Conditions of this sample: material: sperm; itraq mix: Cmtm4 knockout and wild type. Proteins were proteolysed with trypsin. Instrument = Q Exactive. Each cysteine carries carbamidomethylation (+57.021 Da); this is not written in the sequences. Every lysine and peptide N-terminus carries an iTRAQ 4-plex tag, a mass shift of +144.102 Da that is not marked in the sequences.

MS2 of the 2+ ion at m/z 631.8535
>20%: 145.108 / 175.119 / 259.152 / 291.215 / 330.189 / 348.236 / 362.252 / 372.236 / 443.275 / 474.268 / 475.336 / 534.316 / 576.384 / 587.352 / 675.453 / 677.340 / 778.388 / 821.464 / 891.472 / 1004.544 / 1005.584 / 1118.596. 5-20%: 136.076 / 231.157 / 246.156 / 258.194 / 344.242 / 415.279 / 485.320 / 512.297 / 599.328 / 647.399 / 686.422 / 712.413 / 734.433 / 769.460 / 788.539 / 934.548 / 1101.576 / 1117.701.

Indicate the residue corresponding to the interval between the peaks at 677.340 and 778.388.
The interval measures 101.048 and matches threonine (T), residue mass 101.048.

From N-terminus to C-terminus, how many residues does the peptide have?
Residues: 10.

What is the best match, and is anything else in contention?
NILTCLASAR
Estimated confidence: confident, 99%
Also possible: nothing close

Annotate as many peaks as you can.
175.119 is y1, 246.156 is y2, 677.340 is y6, 778.388 is y7, 891.472 is y8, 259.152 is b1, 372.236 is b2, 485.320 is b3, 231.157 is a1, 344.242 is a2, 145.108 is whole tag

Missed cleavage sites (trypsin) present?
No.

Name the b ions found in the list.
b1, b2 and b3.

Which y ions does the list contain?
y1, y2, y6, y7 and y8.

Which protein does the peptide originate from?
Probable G-protein coupled receptor 82 (Gpr82, Q8BZR0), residues 293 to 302.